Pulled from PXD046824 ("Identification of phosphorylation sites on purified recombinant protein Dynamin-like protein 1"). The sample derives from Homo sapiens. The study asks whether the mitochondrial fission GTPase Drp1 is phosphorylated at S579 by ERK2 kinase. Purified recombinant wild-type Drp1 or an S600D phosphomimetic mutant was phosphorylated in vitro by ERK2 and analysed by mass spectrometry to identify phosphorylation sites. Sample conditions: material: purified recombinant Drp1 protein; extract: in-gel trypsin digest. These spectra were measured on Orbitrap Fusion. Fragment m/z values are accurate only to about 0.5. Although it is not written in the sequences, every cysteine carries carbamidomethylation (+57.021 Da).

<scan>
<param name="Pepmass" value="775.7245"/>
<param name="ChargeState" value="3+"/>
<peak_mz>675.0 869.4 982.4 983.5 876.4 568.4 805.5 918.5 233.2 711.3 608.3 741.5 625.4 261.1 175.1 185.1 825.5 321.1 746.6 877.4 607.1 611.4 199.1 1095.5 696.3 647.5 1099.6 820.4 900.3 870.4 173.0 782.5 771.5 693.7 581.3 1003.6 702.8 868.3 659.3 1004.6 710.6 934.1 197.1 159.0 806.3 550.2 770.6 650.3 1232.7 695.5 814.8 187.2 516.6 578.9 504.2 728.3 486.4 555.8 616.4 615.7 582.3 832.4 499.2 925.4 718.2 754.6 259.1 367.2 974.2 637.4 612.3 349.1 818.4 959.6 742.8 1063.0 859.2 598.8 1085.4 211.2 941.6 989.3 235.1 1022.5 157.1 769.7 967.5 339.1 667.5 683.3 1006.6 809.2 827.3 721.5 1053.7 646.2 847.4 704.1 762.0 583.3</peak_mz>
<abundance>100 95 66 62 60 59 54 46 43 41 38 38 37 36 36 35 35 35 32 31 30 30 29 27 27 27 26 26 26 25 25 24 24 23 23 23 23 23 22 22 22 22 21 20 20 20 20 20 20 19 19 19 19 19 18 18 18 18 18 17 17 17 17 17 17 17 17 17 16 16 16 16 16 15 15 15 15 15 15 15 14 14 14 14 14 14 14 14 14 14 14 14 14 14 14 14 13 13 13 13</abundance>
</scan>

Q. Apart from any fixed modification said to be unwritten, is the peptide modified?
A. Yes, specifically oxidation on M18 and oxidation on M19.

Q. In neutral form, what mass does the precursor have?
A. M = (m/z − 1.00728) × 3 = 2324.152 Da.

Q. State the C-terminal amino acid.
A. Arginine, symbol R.

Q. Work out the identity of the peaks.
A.
y1 +R: 175.1
y5: 711.3
y7 +SA: 869.4
y8 +L: 982.4
y9 +I: 1095.5
b2 +YA: 235.1
b8: 876.4
b12^2+: 615.7
y1-H2O: 157.1
y14^2+ or y6: 782.5
y7 13C: 870.4
b8 13C: 877.4

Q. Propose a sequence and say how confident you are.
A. YAGQDKVNPGSIILSAEM[+15.9949]M[+15.9949]LR [0.99]